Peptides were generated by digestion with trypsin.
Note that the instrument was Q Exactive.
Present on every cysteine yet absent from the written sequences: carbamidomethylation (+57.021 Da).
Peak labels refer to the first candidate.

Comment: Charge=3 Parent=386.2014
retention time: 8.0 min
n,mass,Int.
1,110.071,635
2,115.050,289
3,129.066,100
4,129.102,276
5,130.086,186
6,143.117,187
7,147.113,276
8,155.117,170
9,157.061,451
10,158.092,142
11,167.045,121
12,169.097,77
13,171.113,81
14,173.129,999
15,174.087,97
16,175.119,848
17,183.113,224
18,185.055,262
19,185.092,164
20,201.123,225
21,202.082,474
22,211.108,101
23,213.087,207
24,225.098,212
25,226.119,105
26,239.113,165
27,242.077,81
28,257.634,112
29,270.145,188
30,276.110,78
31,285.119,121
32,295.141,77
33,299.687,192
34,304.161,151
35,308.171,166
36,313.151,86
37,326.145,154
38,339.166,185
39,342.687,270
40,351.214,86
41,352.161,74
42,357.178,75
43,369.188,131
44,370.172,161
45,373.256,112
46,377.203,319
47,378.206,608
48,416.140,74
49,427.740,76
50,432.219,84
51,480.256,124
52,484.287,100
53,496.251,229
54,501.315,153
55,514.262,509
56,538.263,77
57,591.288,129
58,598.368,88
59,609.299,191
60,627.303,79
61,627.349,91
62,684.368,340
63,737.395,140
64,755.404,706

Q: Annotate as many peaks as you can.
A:
y1 +K 147.113
y3 +TE 377.203
y4 +H 514.262
y4(2+) 257.634
y5 +I 627.349
y6 +G 684.368
y6(2+) 342.687
y7 +A 755.404
y7(2+) 378.206
y8(2+) +V 427.740
b2 +SN 202.082
y1-18 129.102
y1-17 130.086
y4-18 496.251
y7-18 737.395
b2-17 185.055
b3-18 285.119
b9-18(2+) 432.219
a2 174.087
internal AG 129.066
internal VA-28 143.117
internal VA 171.113
internal TV-28 173.129
internal TV-18 183.113
internal TV 201.123
internal HT 239.113
internal GIH 308.171
imm H 110.071

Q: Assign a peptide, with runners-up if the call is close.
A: SNTVAGIHTEK, probable, 90%

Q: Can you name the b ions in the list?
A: b2.

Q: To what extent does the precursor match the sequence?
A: Since the calculated m/z is 386.2034, the error works out to -5.2 ppm.